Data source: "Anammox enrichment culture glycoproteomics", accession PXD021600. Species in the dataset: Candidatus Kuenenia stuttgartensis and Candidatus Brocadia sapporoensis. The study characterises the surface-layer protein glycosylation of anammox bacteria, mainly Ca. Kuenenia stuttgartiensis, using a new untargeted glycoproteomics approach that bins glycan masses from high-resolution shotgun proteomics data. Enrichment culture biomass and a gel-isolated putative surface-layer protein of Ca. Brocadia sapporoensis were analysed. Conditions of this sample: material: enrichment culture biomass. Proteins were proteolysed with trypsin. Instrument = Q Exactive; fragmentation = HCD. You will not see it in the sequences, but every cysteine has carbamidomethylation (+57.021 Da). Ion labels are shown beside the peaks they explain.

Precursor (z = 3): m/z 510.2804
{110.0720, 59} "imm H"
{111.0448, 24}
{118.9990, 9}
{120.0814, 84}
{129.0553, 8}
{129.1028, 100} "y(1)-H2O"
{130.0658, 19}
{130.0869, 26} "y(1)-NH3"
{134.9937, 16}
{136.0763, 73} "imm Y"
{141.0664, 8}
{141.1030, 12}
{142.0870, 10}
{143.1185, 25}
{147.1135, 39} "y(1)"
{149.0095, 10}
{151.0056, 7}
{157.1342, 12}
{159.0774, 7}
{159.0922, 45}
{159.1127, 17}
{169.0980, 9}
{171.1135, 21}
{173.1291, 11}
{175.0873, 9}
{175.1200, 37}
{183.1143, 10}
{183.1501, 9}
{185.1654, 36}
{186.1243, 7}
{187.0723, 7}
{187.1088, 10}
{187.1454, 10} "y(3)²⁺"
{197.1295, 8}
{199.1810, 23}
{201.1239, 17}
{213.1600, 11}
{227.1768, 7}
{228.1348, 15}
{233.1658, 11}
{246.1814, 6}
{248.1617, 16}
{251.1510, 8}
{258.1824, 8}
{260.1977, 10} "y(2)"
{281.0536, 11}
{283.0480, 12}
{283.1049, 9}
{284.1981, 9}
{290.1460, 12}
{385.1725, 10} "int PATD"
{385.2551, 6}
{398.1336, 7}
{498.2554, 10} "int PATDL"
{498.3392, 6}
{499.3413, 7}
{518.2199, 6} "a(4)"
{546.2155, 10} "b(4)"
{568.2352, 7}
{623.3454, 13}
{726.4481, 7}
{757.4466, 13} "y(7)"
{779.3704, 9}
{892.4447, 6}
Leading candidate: MNYHILPATDLIK 90%
Formula: C70H113N17O19S
Precursor mass error: +4.9 ppm
Matched intensity: 33%
Species: Kuenenia stuttgartiensis
Neutral mass: 1527.819 Da
Order not fixed by the main ion series: M1-H4, P7-D10